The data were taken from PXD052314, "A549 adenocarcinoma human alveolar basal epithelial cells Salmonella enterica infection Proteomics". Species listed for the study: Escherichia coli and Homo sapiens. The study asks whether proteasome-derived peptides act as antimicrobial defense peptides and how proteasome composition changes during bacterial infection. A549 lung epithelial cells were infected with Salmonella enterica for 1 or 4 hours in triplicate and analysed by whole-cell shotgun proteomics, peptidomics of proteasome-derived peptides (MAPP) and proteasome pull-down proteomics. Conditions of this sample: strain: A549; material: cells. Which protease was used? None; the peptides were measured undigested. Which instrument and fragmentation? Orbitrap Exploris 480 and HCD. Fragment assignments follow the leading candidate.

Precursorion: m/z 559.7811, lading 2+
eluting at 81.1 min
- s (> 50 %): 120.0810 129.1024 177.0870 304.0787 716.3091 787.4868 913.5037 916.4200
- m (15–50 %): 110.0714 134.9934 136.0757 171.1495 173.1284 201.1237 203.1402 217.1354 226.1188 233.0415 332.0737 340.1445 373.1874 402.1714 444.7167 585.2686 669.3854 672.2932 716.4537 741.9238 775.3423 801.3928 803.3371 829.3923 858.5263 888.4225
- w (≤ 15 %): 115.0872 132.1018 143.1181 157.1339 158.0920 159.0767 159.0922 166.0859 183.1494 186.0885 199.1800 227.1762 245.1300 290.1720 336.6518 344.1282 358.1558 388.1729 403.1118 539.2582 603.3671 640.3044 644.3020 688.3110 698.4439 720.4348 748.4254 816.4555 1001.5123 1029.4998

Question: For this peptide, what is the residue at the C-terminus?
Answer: Alanine, symbol A.

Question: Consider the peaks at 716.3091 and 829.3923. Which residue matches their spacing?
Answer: Gap of 113.0832 observed, consistent with residue mass 113.0841 for leucine or isoleucine (L/I).

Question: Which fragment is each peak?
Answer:
| m/z | ion |
|---|---|
| 177.0870 | y2 +SA |
| 290.1720 | y3 +L |
| 226.1188 | b2 +PQ |
| 373.1874 | b3 +F |
| 585.2686 | b5 +PD |
| 716.3091 | b6 +M |
| 829.3923 | b7 +I |
| 1029.4998 | b9 +LS |
| 159.0767 | y2-H2O |
| 688.3110 | a6 |
| 801.3928 | a7 |
| 1001.5123 | a9 |
| 344.1282 | int(PDM) |
| 120.0810 | F immonium |

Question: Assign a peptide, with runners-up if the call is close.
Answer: PQFPDMILSA (confidence 99%)

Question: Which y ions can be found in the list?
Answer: y2 and y3.

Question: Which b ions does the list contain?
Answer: b2, b3, b5, b6, b7 and b9.

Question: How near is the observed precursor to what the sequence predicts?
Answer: By calculation the m/z is 559.7812, which means an error of -0.1 ppm.

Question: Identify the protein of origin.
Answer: Small ribosomal subunit protein RACK1 (RACK1, P63244, Homo sapiens), residues 25 to 34.